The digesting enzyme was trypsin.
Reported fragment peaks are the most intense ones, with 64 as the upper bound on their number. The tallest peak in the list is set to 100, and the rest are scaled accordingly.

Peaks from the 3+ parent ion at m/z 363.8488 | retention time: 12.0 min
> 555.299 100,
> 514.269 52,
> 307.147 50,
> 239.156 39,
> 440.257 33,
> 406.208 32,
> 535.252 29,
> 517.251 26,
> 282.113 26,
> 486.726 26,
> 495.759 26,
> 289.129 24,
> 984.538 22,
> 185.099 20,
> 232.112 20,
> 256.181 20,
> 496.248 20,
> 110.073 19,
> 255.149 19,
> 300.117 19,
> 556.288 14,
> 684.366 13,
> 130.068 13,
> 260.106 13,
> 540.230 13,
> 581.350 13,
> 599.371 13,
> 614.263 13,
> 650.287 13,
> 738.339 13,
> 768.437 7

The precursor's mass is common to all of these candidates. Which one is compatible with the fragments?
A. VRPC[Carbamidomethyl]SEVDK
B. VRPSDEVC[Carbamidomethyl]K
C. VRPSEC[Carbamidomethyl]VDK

B, that is, VRPSDEVC[Carbamidomethyl]K. Matched b and y fragment ions: 1 for A, 7 for B and 3 for C.

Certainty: secure
Annotation: y2 at 307.15, y3 at 406.21, y4 at 535.25, y5 at 650.29, b2 at 256.18, b4 at 440.26, b5 at 555.30, y4-H2O at 517.25, y8-H2O++ at 486.73, b2-NH3 at 239.16, internal VC[Carbamidomethyl]-CO at 232.11, internal VC[Carbamidomethyl] at 260.11